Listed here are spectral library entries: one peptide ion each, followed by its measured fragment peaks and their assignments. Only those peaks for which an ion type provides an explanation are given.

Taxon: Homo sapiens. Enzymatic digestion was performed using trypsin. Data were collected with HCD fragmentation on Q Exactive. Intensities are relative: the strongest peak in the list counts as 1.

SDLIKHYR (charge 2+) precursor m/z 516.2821
136.076:0.01 immonium Y
175.072:0.14 a2
175.119:0.17 y1
203.067:0.27 b2
288.154:0.06 a3
298.140:0.04 b3-18
316.151:0.45 b3
358.708:0.02 y5^2
415.250:0.01 y6^2
429.233:0.02 b4
585.316:0.05 y4-18
603.325:1.00 y4
694.392:0.02 b6
716.409:0.90 y5
829.494:0.33 y6
857.436:0.01 b7
944.521:0.04 y7
How sure: 0.99

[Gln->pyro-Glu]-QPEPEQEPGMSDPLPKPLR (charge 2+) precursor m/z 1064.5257
175.119:0.06 y1
227.106:0.07 int. PE
355.163:0.21 int. PEQ
385.260:0.33 y3
484.208:0.33 int. EPEQ
564.239:0.23 b5
581.263:0.06 int. PEPEQ
610.404:0.38 y5
674.291:0.06 b6-18
692.289:0.11 b6
820.543:1.00 y7
821.336:0.55 b7
895.968:0.31 y16^2
1022.606:0.08 y9
1055.512:0.09 prec-18^2
1307.719:0.95 y12
How sure: 0.99